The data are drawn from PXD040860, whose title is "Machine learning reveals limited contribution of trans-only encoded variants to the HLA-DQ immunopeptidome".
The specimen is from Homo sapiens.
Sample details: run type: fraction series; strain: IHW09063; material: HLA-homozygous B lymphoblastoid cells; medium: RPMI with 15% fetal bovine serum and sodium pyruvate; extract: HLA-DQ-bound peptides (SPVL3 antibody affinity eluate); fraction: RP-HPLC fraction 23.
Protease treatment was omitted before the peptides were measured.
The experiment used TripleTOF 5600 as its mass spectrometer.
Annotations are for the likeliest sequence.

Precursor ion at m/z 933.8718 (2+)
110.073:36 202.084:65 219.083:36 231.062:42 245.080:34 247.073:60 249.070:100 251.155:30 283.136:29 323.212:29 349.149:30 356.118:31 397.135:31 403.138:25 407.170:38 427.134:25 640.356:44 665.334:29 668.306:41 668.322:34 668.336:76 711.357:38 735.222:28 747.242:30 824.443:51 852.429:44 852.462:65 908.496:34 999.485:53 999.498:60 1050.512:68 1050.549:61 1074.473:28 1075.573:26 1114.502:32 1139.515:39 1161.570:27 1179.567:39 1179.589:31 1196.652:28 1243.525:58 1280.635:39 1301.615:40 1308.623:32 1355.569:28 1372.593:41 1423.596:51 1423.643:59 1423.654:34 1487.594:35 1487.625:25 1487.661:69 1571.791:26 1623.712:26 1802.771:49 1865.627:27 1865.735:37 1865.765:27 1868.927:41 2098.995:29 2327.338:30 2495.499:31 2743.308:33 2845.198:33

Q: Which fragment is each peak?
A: y2 +DD 249.070; b2 +SN 202.084; b3 +F 349.149; b5 +YR 668.322; b7 +AL 852.429; b8 +M[+15.9949] 999.485; b9 +D 1114.502; b10 +E 1243.525; b11 +E 1372.593; b12 +D 1487.625; y2-H2O 231.062; y6-H2O 735.222; b9-CH4SO 1050.512; b11-NH3 1355.569; a7 824.443

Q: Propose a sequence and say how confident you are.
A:
  SNFYRALM[+15.9949]DEEDMDD 0.99